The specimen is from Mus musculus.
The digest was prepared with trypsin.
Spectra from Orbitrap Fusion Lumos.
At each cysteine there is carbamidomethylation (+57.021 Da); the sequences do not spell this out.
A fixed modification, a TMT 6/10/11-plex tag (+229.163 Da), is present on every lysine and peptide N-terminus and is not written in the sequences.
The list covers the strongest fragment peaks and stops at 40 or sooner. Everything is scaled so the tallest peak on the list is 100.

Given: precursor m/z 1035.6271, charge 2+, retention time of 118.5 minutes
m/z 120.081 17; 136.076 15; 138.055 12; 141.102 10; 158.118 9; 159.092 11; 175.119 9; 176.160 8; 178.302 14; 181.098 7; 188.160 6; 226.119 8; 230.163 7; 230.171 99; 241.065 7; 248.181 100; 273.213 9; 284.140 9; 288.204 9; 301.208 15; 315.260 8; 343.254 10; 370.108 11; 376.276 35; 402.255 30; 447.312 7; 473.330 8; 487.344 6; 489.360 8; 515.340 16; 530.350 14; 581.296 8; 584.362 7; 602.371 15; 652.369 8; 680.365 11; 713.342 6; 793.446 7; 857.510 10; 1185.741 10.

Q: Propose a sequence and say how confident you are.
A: ATISPWPGTTLNLLK (almost certain, 99%)

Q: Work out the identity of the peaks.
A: 376.276 -> y(1), 489.360 -> y(2), 1185.741 -> y(9), 301.208 -> b(1), 402.255 -> b(2), 515.340 -> b(3), 602.371 -> b(4), 584.362 -> b(4)-H2O, 273.213 -> a(1), 487.344 -> a(3), 159.092 -> W immonium, 230.171 -> cleaved tag

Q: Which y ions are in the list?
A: y1, y2 and y9.

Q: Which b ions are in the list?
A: b1, b2, b3 and b4.

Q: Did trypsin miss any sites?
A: Missed sites: 0.

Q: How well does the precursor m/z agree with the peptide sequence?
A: Theoretical m/z = 1035.6218, thus error = +5.1 ppm.